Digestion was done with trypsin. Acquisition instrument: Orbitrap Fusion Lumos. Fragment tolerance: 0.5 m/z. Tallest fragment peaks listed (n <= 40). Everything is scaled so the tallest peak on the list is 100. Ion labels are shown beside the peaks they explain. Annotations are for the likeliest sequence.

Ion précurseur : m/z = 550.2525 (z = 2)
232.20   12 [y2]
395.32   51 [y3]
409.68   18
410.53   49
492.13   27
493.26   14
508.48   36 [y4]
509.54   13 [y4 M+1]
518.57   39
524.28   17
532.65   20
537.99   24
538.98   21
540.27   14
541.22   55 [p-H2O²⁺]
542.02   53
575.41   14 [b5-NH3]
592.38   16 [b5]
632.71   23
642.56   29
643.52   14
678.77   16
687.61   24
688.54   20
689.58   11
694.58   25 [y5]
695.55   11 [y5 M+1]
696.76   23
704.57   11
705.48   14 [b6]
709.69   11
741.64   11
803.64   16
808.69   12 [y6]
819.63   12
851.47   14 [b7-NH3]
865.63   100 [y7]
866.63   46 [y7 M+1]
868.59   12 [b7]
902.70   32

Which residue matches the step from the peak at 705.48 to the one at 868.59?
That is a gap of 163.11, so it matches tyrosine (Y) (residue mass 163.06).

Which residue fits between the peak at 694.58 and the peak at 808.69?
The gap comes to 114.11. The residue that fits is asparagine (N), residue mass 114.04.

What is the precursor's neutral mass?
1098.490 Da = 2 × (m/z − 1.00728).

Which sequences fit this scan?
SM(ox)GNWLYGR - almost certain